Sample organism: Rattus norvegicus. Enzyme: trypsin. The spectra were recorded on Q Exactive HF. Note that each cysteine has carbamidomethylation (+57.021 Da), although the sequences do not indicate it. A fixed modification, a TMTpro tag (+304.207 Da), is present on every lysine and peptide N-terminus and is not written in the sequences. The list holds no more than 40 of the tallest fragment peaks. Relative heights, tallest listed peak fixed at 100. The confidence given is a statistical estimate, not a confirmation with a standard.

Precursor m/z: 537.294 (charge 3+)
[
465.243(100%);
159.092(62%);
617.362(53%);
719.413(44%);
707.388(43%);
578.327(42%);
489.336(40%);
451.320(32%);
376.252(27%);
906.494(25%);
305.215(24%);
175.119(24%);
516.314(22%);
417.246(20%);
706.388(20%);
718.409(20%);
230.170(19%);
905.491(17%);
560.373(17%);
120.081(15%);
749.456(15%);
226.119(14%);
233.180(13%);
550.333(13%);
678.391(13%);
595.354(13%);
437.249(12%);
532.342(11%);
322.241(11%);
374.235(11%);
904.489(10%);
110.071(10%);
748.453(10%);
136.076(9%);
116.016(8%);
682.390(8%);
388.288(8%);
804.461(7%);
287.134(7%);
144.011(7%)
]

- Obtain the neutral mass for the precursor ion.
  Applying (m/z − 1.00728) × 3 yields 1608.860 Da.

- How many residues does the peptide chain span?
  Length: 10 residues.

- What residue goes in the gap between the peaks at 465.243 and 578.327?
  Delta = 113.084; match: leucine or isoleucine (L/I) (residue mass 113.084).

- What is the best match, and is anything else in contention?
  1) CLQWTTVIER - 0.99

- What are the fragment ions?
  imm. W = 159.092 | y1+ = 175.119 | y2-NH3+ = 287.134 | tag ion = 305.215 | y3+ = 417.246 | a1+ = 437.249 | b1+ = 465.243 | y4+ = 516.314 | a2+ = 550.333 | b2+ = 578.327 | y5+ = 617.362 | a3+ = 678.391 | b3+ = 706.388 | y6+ = 718.409 | y7+ = 904.489

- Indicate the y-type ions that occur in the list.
  y1, y3, y4, y5, y6 and y7.

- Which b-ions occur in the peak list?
  b1, b2 and b3.